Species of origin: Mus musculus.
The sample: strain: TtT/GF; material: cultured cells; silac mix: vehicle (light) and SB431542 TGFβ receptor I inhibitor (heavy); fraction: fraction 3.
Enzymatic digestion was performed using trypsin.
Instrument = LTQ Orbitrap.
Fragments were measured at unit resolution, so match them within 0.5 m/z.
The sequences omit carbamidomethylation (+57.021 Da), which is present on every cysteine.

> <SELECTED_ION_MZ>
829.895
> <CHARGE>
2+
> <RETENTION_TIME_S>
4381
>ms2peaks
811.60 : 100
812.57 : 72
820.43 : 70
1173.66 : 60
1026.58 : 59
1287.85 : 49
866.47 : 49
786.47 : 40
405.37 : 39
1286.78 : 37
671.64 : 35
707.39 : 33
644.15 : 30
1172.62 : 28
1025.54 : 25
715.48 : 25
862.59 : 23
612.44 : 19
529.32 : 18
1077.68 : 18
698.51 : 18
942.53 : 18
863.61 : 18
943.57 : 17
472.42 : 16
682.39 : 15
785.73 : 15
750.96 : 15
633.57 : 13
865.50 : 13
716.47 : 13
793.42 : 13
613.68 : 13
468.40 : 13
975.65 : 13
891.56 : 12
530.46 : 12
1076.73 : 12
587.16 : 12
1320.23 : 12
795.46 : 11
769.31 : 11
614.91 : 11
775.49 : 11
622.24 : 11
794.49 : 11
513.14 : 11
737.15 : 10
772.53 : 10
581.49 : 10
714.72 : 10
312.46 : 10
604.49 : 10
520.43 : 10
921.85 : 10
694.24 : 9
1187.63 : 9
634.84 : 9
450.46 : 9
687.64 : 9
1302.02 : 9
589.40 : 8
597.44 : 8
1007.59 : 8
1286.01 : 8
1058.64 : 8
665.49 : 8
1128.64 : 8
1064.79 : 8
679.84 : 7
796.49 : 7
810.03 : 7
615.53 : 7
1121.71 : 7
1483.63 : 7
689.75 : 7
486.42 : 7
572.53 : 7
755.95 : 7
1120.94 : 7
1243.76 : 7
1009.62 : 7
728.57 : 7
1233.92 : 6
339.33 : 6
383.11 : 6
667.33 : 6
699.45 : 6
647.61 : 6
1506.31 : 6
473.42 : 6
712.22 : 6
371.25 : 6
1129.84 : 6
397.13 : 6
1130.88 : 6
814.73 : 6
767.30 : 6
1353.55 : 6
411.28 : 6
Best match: ASLTLFCPEEGDWK(+6) 99%
Mods: a heavy SILAC label on K14; Molecular formula: C68[13C]6H109N17O24S; Share of listed intensity explained: 26%; Cleavages seen: 7 of 13; Taxon: Mus musculus; Residues whose order the peaks leave open: A1-S2, L3-T4, E9-D12, W13-K14
Fragment ions:
820.43: prec-18^2
1173.66: y9
1026.58: y8
866.47: y7
1286.78: y10
644.15: y10^2
750.96: y12^2
633.57: b6
793.42: b7
468.40: b5-18
769.31: y6
775.49: b7-18
1187.63: b11-18
615.53: b6-18
486.42: b5
1009.62: y8-17
339.33: y2